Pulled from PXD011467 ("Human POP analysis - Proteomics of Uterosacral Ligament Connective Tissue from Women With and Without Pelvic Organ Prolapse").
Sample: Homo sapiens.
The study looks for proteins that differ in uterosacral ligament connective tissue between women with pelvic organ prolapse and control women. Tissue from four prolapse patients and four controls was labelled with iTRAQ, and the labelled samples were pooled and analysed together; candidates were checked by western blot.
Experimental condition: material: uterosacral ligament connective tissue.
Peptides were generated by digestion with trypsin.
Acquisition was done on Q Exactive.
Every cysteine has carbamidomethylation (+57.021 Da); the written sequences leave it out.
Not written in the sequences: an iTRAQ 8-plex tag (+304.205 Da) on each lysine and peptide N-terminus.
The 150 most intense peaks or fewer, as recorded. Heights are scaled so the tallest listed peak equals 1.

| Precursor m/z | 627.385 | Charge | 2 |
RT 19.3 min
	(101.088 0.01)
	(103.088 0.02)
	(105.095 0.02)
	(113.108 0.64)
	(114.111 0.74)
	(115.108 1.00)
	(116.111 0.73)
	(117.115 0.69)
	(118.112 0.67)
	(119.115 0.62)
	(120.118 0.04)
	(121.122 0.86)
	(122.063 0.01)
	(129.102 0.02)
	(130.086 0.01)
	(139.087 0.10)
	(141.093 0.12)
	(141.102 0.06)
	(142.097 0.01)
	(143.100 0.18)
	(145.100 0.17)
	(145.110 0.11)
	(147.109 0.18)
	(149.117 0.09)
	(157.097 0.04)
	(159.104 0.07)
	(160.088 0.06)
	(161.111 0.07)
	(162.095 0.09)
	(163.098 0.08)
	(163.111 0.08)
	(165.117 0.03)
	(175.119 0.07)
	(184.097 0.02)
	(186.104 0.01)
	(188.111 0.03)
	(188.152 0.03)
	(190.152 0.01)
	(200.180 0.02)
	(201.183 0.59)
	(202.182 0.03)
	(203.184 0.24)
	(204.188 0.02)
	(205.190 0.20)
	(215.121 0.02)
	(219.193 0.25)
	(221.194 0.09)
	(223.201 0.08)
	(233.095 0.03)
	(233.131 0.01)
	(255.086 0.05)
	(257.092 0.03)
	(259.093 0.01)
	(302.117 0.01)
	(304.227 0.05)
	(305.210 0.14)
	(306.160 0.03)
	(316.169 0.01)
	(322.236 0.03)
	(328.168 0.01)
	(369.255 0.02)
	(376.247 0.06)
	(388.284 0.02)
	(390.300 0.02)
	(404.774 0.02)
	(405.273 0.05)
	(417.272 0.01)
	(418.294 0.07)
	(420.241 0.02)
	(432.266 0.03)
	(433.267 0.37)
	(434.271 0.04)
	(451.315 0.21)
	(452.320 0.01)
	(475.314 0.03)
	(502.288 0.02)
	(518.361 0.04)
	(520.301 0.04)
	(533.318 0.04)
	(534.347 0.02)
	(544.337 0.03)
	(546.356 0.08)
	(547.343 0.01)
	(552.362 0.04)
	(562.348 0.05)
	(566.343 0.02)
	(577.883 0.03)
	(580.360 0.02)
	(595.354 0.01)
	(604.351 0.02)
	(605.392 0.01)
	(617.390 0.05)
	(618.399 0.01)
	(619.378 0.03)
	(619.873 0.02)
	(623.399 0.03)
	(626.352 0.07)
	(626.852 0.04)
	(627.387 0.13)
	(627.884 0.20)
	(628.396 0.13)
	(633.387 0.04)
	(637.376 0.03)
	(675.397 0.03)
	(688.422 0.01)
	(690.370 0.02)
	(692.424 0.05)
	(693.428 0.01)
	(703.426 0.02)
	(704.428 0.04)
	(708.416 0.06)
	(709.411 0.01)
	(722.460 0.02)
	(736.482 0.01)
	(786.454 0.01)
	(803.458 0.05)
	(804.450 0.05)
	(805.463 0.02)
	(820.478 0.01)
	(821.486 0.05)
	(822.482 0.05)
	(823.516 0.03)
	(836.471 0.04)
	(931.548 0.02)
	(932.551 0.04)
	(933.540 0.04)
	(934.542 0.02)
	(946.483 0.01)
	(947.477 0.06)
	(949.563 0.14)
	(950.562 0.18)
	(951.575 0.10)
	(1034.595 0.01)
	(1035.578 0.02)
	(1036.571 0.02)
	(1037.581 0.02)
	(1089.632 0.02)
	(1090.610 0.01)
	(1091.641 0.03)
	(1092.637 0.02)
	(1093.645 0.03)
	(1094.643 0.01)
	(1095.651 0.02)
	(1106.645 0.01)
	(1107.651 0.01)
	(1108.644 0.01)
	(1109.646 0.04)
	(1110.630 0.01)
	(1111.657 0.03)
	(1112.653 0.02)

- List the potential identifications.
  AGLAADK
Estimated confidence: 0.98

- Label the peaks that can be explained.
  [(451.315, "y1"), (566.343, "y2"), (637.376, "y3"), (708.416, "y4"), (821.486, "y5"), (376.247, "b1"), (433.267, "b2"), (546.356, "b3"), (617.390, "b4"), (688.422, "b5"), (803.458, "b6"), (619.378, "y3-H2O"), (405.273, "a2"), (518.361, "a3"), (627.387, "p^2+"), (305.210, "tag ion"), (113.108, "reporter ion"), (114.111, "reporter ion"), (115.108, "reporter ion"), (116.111, "reporter ion"), (117.115, "reporter ion"), (118.112, "reporter ion"), (119.115, "reporter ion"), (120.118, "reporter ion"), (121.122, "reporter ion"), (434.271, "b2 isotope"), (452.320, "y1 isotope"), (618.399, "b4 isotope"), (627.884, "p^2+ isotope"), (822.482, "y5 isotope")]

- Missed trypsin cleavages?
  No.

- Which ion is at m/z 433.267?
  Assignment for m/z 433.267: b2, i.e. the first 2 residues (AG), charge 1+.

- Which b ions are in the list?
  b1, b2, b3, b4, b5 and b6.